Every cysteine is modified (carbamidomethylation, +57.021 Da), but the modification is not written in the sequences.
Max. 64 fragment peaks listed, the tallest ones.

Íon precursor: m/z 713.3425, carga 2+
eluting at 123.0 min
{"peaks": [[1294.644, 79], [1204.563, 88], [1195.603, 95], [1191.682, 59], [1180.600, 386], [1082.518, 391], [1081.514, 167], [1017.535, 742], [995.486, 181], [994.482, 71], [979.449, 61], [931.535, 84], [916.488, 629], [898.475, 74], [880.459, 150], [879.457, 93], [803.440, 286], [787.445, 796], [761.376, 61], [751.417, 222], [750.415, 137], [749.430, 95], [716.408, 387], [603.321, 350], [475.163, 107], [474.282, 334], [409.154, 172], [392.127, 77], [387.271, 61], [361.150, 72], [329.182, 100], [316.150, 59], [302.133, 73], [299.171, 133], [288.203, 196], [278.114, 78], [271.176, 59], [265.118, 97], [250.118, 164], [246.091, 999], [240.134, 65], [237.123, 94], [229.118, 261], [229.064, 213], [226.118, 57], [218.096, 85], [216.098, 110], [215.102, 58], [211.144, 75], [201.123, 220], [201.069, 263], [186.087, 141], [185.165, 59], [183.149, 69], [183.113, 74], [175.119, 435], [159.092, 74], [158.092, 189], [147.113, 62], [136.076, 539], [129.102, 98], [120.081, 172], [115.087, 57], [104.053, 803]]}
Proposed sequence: MNYTEAIEWLR (firm)
Modified residues: none
Chemical formula: C64H96N16O19S
Theoretical neutral mass: 1424.6758 Da
Precursor error: -3.8 ppm
Bond coverage: 10 of 10
Protein's organism: Dicentrarchus labrax
Measured neutral mass: 1424.670 Da
Stretches of unproven order: none
Fragment assignments: 104.053 imm M, 136.076 imm Y, 158.092 y1-NH3+, 159.092 imm W, 175.119 y1+, 218.096 a2+, 229.064 b2-NH3+, 237.123 int YT-CO, 246.091 b2+, 250.118 int NY-CO, 265.118 int YT, 271.176 y2-NH3+, 278.114 int NY, 288.203 y2+, 302.133 int TEA, 392.127 b3-NH3+, 409.154 b3+, 474.282 y3+, 603.321 y4+, 716.408 y5+, 787.445 y6+, 898.475 y7-H2O+, 916.488 y7+, 1017.535 y8+, 1180.600 y9+, 1294.644 y10+
Looks chimeric with: LDISDEFSEVIR (2+), giving 229.118 b2+, 387.271 y3+, 750.415 y6+, 879.457 y7+, 994.482 y8+, 1081.514 y9+

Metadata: The sample analysed here came from Dicentrarchus labrax. Sample details: material: liver; time: 85 days of feeding. Digestion enzyme: trypsin. Tandem mass spectra were obtained on Q Exactive.